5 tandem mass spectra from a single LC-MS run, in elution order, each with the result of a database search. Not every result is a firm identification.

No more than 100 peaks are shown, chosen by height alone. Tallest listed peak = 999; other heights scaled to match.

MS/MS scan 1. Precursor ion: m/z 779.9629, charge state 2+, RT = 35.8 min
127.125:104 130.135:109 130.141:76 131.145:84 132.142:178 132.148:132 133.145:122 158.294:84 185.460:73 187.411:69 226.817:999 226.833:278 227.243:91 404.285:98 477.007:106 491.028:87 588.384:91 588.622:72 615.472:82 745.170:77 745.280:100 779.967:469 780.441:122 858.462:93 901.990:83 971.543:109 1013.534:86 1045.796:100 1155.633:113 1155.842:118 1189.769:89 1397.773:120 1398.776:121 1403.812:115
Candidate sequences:
1. (+304.21)-VTHSEIHK(+304.21) (0.45)
2. (+304.21)-VTHSELHK(+304.21) (0.45)
Ion assignments for the leading candidate: 127.125 (reporter), 130.135 (reporter), 130.141 (reporter), 131.145 (reporter), 132.142 (reporter), 132.148 (reporter), 133.145 (reporter), 404.285 (b1), 588.384 (y2), 779.967 (parent²⁺), 858.462 (b5), 971.543 (b6), 1155.633 (y7)

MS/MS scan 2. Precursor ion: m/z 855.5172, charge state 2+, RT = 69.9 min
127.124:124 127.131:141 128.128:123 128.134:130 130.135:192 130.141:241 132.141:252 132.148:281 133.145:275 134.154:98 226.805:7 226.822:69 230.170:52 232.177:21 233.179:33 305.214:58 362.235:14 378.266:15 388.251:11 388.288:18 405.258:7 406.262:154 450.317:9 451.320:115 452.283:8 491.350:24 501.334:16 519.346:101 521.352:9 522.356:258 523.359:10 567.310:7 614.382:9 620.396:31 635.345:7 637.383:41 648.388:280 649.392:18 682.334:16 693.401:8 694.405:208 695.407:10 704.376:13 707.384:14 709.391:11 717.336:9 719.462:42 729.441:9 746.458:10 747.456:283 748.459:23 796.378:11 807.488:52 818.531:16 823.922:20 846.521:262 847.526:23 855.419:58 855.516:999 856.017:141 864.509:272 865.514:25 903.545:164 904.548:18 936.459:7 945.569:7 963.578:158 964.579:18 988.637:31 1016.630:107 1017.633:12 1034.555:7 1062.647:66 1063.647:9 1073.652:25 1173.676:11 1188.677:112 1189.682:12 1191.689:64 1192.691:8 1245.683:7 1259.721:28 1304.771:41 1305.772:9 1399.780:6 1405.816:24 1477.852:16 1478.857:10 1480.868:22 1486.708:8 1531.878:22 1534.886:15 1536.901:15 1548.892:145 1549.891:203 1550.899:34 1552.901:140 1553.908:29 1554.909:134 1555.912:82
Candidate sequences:
1. (+304.21)-TIEVVGIGDAK(+304.21) (0.99)
Molecular formula: C64[13C]14H134N14[15N]4O23 | Precursor mass error: -1.3 ppm | Share of listed intensity explained: 82% | Order taken from the database: none
Ion assignments: 127.124 (reporter), 127.131 (reporter), 128.128 (reporter), 128.134 (reporter), 130.135 (reporter), 130.141 (reporter), 132.141 (reporter), 132.148 (reporter), 133.145 (reporter), 134.154 (reporter), 305.214 (tag ion), 378.266 (a1), 406.262 (b1), 451.320 (y1), 491.350 (a2), 501.334 (b2-H2O), 519.346 (b2), 522.356 (y2), 523.359 (y2 iso1), 620.396 (a3), 637.383 (y3), 648.388 (b3), 649.392 (b3 iso1), 694.405 (y4), 695.407 (y4 iso1), 719.462 (a4), 729.441 (b4-H2O), 747.456 (b4), 748.459 (b4 iso1), 807.488 (y5), 818.531 (a5), 846.521 (b5), 847.526 (b5 iso1), 855.516 (parent²⁺), 856.017 (parent²⁺ iso1), 864.509 (y6), 865.514 (y6 iso1), 903.545 (b6), 904.548 (b6 iso1), 945.569 (y7-H2O), 963.578 (y7), 964.579 (y7 iso1), 988.637 (a7), 1016.630 (b7), 1017.633 (b7 iso1), 1062.647 (y8), 1063.647 (y8 iso1), 1073.652 (b8), 1173.676 (y9-H2O), 1188.677 (b9), 1189.682 (b9 iso1), 1191.689 (y9), 1192.691 (y9 iso1), 1259.721 (b10), 1304.771 (y10), 1305.772 (y10 iso1)

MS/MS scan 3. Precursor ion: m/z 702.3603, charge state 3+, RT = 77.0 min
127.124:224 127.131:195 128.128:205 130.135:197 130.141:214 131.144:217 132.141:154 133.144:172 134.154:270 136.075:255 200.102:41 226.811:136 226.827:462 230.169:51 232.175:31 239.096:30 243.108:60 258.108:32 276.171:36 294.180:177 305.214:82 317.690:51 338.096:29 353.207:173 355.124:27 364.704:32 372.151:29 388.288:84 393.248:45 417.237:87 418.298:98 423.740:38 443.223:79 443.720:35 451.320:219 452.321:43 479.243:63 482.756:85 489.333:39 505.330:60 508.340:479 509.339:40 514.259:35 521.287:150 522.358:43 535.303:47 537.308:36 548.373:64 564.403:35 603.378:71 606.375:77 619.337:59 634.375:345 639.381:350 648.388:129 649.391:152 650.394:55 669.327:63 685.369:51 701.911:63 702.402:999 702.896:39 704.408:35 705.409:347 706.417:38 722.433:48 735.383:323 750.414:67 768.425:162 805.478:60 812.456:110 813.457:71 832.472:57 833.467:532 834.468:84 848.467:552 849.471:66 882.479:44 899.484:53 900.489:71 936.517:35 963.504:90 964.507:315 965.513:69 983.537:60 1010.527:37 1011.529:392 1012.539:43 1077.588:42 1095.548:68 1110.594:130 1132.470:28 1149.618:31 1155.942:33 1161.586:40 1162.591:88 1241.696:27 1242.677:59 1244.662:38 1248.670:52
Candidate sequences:
1. (+304.21)-SELAQMMNQEMGK(+304.21) (0.99)
Molecular formula: C75[13C]14H151N19[15N]4O28S3 | Precursor mass error: -1.0 ppm | Share of listed intensity explained: 44% | Order taken from the database: S1-E2, N8-Q9
Ion assignments: 127.124 (reporter), 127.131 (reporter), 128.128 (reporter), 130.135 (reporter), 130.141 (reporter), 131.144 (reporter), 132.141 (reporter), 133.144 (reporter), 134.154 (reporter), 305.214 (tag ion), 372.151 (internal NQE), 451.320 (y1), 452.321 (y1 iso1), 508.340 (y2), 509.339 (y2 iso1), 521.287 (b2), 606.375 (a3), 634.375 (b3), 639.381 (y3), 705.409 (b4), 706.417 (b4 iso1), 750.414 (y4-H2O), 768.425 (y4), 805.478 (a5), 833.467 (b5), 834.468 (b5 iso1), 936.517 (a6), 964.507 (b6), 965.513 (b6 iso1), 1010.527 (y6), 1095.548 (b7)

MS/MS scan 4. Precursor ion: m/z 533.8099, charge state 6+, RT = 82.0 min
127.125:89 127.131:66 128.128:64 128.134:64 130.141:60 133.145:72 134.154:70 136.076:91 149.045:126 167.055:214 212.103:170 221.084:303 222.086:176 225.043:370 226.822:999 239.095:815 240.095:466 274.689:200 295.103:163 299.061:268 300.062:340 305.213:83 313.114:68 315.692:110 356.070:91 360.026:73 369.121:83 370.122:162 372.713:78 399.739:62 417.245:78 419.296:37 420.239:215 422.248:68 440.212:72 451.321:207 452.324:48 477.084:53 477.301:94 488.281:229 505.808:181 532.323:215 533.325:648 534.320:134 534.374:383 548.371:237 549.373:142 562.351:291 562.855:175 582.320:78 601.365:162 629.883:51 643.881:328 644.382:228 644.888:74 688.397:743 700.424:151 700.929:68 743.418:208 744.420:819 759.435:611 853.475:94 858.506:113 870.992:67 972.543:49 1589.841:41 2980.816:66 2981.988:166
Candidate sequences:
1. (+304.21)-TK(+304.21)DGIYLPEGGVIQEIGAEAPK(+304.21) (0.90)
Molecular formula: C126[13C]21H240N28[15N]6O43 | Precursor mass error: -0.2 ppm | Share of listed intensity explained: 23% | Order taken from the database: T1-D3, P8-A20
Ion assignments: 127.125 (reporter), 127.131 (reporter), 128.128 (reporter), 128.134 (reporter), 130.141 (reporter), 133.145 (reporter), 134.154 (reporter), 136.076 (imm Y), 274.689 (y2²⁺), 305.213 (tag ion), 451.321 (y1), 452.324 (y1 iso1), 477.301 (b3²⁺), 505.808 (b4²⁺), 548.371 (y2), 549.373 (y2 iso1), 562.351 (b5²⁺), 562.855 (b5²⁺ iso1), 643.881 (b6²⁺), 644.382 (b6²⁺ iso1), 644.888 (b6²⁺ iso2), 700.424 (b7²⁺), 700.929 (b7²⁺ iso1), 858.506 (y6-H2O)
Apparently also in the isolation window: (+304.21)-DLPNVASLAELR (3+, m/z 534.64): 417.245 (y3), 488.281 (y4), 533.325 (b2), 601.365 (y5), 688.397 (y6), 744.420 (b4), 759.435 (y7), 972.543 (y9)

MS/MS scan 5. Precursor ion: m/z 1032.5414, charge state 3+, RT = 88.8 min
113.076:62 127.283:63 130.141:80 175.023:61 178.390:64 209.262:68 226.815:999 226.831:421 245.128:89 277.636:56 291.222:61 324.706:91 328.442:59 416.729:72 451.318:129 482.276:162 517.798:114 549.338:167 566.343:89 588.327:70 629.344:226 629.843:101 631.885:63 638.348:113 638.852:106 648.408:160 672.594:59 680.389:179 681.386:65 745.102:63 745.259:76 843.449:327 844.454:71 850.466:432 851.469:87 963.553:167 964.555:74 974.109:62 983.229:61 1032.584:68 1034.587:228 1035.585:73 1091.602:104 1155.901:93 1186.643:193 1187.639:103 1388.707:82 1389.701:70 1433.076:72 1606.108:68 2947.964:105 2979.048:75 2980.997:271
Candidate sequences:
1. (+304.21)-MIVSDIAGTTIDSVDSPFVYNDK(+304.21) (0.99)
Molecular formula: C125[13C]14H221N27[15N]4O45S | Precursor mass error: -0.2 ppm | Share of listed intensity explained: 41% | Order taken from the database: M1-I2, S4-D5, T9-V14, D15-S16, P17-V19
Ion assignments: 130.141 (reporter), 451.318 (y1), 549.338 (b2), 566.343 (y2), 648.408 (b3), 680.389 (y3), 681.386 (y3 iso1), 843.449 (y4), 844.454 (y4 iso1), 850.466 (b5), 851.469 (b5 iso1), 963.553 (b6), 964.555 (b6 iso1), 1034.587 (b7), 1035.585 (b7 iso1), 1091.602 (b8), 1186.643 (y7), 1187.639 (y7 iso1), 1388.707 (y9), 1389.701 (y9 iso1)

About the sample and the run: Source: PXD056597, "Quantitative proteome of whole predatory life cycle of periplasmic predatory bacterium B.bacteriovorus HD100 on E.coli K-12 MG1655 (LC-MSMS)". The biological material was derived from Bdellovibrio bacteriovorus HD100. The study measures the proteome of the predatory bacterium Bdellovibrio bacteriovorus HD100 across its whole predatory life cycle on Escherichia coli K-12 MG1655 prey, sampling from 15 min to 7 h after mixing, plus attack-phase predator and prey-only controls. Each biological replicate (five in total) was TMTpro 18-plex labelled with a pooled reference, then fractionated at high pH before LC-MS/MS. The sample: strain: HD100 and K-12 MG1655; material: cell pellet; genotype: wild type; medium: Ca/HEPES buffer. The enzyme used for digestion was trypsin. Spectra were acquired on Orbitrap Fusion Lumos.